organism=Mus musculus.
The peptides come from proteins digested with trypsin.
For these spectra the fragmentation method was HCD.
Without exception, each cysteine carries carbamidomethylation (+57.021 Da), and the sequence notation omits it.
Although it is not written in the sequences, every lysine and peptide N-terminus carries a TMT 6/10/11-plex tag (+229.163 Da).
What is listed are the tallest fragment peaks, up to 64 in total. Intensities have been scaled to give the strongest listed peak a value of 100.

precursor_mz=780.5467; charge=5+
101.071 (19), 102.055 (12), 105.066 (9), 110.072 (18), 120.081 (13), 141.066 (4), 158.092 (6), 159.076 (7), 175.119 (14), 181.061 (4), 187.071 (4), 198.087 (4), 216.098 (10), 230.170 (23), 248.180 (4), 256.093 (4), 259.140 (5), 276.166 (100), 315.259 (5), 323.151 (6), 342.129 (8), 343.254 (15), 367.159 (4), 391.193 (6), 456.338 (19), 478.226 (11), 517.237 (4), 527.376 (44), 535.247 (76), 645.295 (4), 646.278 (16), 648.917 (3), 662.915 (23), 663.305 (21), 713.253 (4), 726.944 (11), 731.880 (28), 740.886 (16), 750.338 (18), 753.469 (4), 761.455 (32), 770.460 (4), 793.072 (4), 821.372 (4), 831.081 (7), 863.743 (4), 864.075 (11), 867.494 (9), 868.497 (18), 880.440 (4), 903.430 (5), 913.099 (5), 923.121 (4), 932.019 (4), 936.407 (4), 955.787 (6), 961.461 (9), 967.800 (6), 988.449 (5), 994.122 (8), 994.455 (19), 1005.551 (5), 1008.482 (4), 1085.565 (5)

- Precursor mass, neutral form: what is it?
  3897.697 Da = 5 × (m/z − 1.00728).

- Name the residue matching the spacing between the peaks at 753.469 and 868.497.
  Delta = 115.028; match: aspartate (D) (residue mass 115.027).

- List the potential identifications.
  LLAPEDVKQS[Phospho]PDEFCHS[Phospho]DFEDASQGSDTR - 0.99

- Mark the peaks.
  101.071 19 immonium Q
102.055 12 immonium E
105.066 9 n/a
110.072 18 immonium H
120.081 13 immonium F
141.066 4 int(AS-H2O)
158.092 6 y1-NH3
159.076 7 int(AS)
175.119 14 y1
181.061 4 n/a
187.071 4 int(DA)
198.087 4 int(SQ-H2O)
216.098 10 int(SQ)
230.170 23 intact tag
248.180 4 n/a
256.093 4 n/a
259.140 5 y2-NH3
276.166 100 y2
315.259 5 a1
323.151 6 y6-H2O++
342.129 8 int(PED)
343.254 15 b1
367.159 4 y7-NH3++
391.193 6 y3
456.338 19 b2
478.226 11 y4
517.237 4 y5-H2O
527.376 44 b3
535.247 76 y5
645.295 4 y6-H2O
646.278 16 y6-NH3
648.917 3 n/a
662.915 23 b8++
663.305 21 y6
713.253 4 n/a
726.944 11 b9++
731.880 28 n/a
740.886 16 n/a
750.338 18 y7
753.469 4 b5
761.455 32 b10-H3PO4++
770.460 4 n/a
793.072 4 n/a
821.372 4 y8
831.081 7 n/a
863.743 4 n/a
864.075 11 n/a
867.494 9 b12-H3PO4++
868.497 18 b6
880.440 4 n/a
903.430 5 n/a
913.099 5 n/a
923.121 4 n/a
932.019 4 b13-H3PO4++
936.407 4 y9
955.787 6 n/a
961.461 9 n/a
967.800 6 n/a
988.449 5 n/a
994.122 8 n/a
994.455 19 n/a
1005.551 5 b14-H3PO4++
1008.482 4 n/a
1085.565 5 b15-H3PO4++

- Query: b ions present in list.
  b1, b2, b3, b5, b6, b8 and b9.

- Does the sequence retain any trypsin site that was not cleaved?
  Missed after K8; count 1.

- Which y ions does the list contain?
  y1, y2, y3, y4, y5, y6, y7, y8 and y9.

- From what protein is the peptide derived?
  BTB/POZ domain-containing protein KCTD16 (Kctd16, Q5DTY9), residues 121 to 149.